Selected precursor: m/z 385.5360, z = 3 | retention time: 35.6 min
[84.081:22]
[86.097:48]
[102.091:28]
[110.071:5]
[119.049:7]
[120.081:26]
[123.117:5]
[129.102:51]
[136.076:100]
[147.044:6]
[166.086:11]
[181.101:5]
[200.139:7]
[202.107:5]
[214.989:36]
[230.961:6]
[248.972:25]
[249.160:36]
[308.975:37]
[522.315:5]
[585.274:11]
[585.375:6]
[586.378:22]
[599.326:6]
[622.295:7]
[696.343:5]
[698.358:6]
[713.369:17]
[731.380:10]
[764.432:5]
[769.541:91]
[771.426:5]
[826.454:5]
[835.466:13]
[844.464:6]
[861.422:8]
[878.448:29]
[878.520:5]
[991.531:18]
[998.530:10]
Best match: YINERNAKF
Probability correct: 98%
PTMs: none | Monoisotopic mass: 1153.5880 Da | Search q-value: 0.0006 | Order not shown by the fragments: N3-A7
Annotated peaks:
mz,ion
136.08,imm. Y
86.10,imm. L/I
249.16,a2
878.45,y7
120.08,imm. F
84.08,imm. K-17
991.53,y8
166.09,y1
861.42,b7

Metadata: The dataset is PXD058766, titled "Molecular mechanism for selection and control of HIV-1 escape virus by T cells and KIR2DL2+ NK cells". Organisms in this study: Homo sapiens and Human immunodeficiency virus 1. HLA class I-peptide complexes immunoprecipitated with W6/32 from infected cells, acid-eluted, RP-HPLC pre-fractionated into odd/even pools; nanoLC C18 60 min gradient, Q Exactive HF-X DDA, HCD. Experimental condition: strain: CD4.221-C*12:02; material: B lymphoblastoid cells; treatment: HIV-1 NL4-3 PolV472A infection; genotype: virus Pol V472A mutant; time: 3 days post infection; extract: HLA class I peptides (W6/32 immunoprecipitation); fraction: even fraction pool. Take into account that no protease digestion was applied to these peptides.